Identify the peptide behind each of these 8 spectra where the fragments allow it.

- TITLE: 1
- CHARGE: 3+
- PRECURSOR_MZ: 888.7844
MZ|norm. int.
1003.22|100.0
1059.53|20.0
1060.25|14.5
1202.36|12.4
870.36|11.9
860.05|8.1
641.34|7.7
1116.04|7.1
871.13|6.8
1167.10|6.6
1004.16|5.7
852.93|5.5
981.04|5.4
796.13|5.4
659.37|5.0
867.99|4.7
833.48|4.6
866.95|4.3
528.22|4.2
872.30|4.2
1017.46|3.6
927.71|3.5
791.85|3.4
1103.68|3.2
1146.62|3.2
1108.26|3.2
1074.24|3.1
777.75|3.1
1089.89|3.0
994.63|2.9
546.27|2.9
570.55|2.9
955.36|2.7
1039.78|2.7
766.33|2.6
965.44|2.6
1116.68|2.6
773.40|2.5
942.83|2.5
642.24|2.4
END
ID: none found

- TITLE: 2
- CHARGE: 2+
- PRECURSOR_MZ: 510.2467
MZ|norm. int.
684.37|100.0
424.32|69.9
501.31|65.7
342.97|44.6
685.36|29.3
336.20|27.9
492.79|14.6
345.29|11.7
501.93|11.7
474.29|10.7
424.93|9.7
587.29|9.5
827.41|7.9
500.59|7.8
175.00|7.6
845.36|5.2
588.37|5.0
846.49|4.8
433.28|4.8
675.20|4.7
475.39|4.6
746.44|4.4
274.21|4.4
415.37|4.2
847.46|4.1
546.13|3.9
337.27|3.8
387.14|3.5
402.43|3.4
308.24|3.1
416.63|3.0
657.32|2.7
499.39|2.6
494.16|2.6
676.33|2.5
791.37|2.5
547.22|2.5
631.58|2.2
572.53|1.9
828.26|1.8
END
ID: (cam)-DTAESRAGR [0.65]; else D(cam)TAESRAGR [0.25]
Too few site-determining ions to place the modification firmly.
Species: Mus musculus
Ions assigned (best match): 175.00: y1 | 746.44: y7 | 424.32: y8 2+ | 274.21: b2 | 345.29: b3 | 474.29: b4 | 845.36: b8 | 657.32: y6-H2O | 827.41: b8-H2O | 501.31: precursor-H2O 2+ | 475.39: b4 isotope

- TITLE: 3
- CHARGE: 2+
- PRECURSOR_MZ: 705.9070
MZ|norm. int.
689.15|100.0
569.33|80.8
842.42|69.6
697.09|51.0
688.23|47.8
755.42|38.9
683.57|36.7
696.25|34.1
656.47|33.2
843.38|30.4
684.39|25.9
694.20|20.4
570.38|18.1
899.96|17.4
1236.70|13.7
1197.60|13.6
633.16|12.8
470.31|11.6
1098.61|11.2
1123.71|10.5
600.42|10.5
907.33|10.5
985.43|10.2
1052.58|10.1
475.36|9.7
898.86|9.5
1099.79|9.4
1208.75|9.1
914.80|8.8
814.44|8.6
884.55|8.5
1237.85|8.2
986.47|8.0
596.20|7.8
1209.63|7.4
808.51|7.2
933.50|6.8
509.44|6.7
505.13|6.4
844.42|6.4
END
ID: (cam)-RVLTEGEPLALR [0.75]
Ions assigned: 569.33: y5 | 755.42: y7 | 884.55: y8 | 985.43: y9 | 1098.61: y10 | 1197.60: y11 | 656.47: b5 | 842.42: b7 | 470.31: b8 2+ | 1052.58: b9 | 1123.71: b10 | 1236.70: b11 | 509.44: b4-H2O | 814.44: a7 | 697.09: precursor-H2O 2+ | 570.38: y5 isotope | 843.38: b7 isotope | 986.47: y9 isotope | 1099.79: y10 isotope | 1237.85: b11 isotope

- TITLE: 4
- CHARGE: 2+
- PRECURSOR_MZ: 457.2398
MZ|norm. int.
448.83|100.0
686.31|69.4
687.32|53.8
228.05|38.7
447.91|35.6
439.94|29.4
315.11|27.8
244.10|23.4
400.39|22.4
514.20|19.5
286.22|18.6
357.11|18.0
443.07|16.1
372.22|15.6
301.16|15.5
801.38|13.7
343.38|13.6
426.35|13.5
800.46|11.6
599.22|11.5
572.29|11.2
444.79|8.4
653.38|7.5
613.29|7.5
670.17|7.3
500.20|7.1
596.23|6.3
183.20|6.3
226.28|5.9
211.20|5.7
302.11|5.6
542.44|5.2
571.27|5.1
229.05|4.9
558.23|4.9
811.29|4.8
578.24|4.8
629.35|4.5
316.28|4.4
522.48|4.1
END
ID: LND(cam)AQAPK [0.70]
Ions assigned: 244.10: y2 | 315.11: y3 | 514.20: y5 | 686.31: y6 | 800.46: y7 | 228.05: b2 | 599.22: b5 | 670.17: b6 | 372.22: a3 | 571.27: a5 | 443.07: y4 or a4 | 447.91: precursor-H2O 2+

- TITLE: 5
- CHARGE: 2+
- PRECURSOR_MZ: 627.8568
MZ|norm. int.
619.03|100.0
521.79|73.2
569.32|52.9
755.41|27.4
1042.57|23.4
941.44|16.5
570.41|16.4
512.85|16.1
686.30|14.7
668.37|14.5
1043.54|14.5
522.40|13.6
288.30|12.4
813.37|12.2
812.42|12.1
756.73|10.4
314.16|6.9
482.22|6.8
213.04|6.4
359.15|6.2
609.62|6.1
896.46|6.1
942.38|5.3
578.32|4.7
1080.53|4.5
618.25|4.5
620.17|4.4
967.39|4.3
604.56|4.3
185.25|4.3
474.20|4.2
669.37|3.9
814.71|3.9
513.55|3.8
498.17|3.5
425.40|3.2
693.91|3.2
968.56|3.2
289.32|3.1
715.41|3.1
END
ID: VLTEGE(cam)PLALR [0.70]
Ions assigned: 288.30: y2 | 359.15: y3 | 569.32: y5 | 755.41: y6 | 812.42: y7 | 941.44: y8 | 1042.57: y9 | 521.79: y9 2+ | 578.32: y10 2+ | 213.04: b2 | 314.16: b3 | 686.30: b6 | 896.46: b8 | 967.39: b9 | 1080.53: b10 | 512.85: y9-H2O 2+ | 482.22: b5-H2O | 668.37: b6-H2O | 185.25: a2 | 619.03: precursor-H2O 2+ | 570.41: y5 isotope | 669.37: b6-H2O isotope | 942.38: y8 isotope | 968.56: b9 isotope | 1043.54: y9 isotope

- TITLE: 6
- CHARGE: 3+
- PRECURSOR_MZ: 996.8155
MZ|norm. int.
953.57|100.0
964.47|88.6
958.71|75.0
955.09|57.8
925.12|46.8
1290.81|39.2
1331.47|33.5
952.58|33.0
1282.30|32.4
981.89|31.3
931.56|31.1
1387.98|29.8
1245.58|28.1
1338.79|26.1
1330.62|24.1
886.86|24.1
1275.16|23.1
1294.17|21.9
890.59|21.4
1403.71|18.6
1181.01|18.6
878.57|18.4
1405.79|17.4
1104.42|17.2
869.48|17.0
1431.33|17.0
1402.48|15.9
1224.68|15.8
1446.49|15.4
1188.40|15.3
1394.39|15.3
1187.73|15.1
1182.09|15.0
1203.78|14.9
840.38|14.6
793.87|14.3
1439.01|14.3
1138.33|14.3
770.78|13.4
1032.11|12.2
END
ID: GYDYGPQFQGIC(cam)EATLEGEQGKLLWK isolated at M+1 [0.55]
Ions assigned: 1187.73: y10 | 1104.42: y19 2+ | 1245.58: y22 2+ | 793.87: b14 2+

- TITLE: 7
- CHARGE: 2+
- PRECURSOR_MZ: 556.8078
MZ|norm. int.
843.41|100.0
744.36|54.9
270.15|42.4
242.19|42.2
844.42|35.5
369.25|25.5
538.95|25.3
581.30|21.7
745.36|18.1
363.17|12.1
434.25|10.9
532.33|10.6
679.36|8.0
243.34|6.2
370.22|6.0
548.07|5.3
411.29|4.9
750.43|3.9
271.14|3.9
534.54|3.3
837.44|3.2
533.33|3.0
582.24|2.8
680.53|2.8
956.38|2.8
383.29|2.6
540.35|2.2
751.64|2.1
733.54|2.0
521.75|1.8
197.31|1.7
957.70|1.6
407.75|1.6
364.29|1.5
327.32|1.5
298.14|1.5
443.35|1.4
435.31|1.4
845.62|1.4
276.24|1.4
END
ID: unknown

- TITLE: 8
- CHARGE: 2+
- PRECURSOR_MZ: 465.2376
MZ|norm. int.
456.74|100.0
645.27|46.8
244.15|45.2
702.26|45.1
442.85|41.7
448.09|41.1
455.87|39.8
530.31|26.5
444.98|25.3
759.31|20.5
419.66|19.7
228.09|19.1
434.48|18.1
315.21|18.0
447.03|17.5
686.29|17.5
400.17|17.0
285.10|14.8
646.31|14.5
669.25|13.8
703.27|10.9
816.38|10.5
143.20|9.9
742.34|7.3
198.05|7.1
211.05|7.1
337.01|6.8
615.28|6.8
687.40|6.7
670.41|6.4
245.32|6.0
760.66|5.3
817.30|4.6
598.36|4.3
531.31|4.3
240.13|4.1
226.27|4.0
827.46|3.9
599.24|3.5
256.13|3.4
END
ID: (cam)-LNDSQAPK [0.50]; else LND(cam)SQAPK [0.20]
Too few site-determining ions to place the modification firmly.
Ions assigned (best match): 244.15: y2 | 315.21: y3 | 530.31: y5 | 645.27: y6 | 759.31: y7 | 285.10: b2 | 400.17: b3 | 615.28: b5 | 686.29: b6 | 226.27: y2-H2O | 742.34: y7-NH3 | 598.36: b5-NH3 | 669.25: b6-NH3 | 143.20: a1 | 455.87: precursor-H2O 2+ | 531.31: y5 isotope | 646.31: y6 isotope | 670.41: b6-NH3 isotope | 687.40: b6 isotope

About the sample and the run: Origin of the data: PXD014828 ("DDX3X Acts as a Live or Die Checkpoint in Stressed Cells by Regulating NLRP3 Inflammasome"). The sample material stems from Mus musculus. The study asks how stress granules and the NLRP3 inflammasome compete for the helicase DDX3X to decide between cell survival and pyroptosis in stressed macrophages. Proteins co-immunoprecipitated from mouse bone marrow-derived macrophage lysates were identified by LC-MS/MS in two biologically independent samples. Proteins were subjected to digestion with trypsin. The data come from Q Exactive. The fragment scans are low resolution (about ±0.5 m/z).